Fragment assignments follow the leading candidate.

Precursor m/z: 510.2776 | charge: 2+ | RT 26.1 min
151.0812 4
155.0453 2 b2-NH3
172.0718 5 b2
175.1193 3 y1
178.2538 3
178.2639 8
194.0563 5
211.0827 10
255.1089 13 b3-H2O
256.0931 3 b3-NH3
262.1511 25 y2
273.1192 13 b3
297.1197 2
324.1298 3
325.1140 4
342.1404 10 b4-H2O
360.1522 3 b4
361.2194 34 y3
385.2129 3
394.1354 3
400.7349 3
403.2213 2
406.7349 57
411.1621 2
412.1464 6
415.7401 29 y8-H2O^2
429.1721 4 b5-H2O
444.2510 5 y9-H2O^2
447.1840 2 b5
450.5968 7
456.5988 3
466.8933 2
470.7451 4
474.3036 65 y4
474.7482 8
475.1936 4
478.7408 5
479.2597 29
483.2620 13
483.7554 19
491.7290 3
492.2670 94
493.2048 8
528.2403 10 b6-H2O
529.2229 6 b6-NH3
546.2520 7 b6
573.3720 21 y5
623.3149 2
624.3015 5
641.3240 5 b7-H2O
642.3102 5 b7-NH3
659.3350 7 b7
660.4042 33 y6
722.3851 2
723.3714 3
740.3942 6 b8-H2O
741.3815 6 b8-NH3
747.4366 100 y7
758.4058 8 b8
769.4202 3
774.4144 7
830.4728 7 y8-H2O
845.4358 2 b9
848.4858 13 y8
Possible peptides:
#1 NGTSSVIVSR [99%]
Molecular formula: C41H74N14O16
Calculated mass: 1018.5407 Da
Mass error: -0.1 ppm
Explained intensity: 58%
Bond coverage: 8 of 9
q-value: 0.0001
Source protein: F-box/WD repeat-containing protein 11 (FBXW11, Q9UKB1)
Measured neutral mass: 1018.541 Da

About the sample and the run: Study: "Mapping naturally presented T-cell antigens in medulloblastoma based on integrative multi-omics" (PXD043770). This one is from Homo sapiens. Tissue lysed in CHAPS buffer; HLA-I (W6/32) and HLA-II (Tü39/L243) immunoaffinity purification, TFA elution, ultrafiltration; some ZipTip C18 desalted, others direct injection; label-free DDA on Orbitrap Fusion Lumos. Sample details: material: brain tumor tissue; clinical group: medulloblastoma; extract: HLA class I immunoprecipitation (W6/32). Prep note: protease digestion skipped. The mass spectrometer used was Orbitrap Fusion Lumos, with CID as the fragmentation method.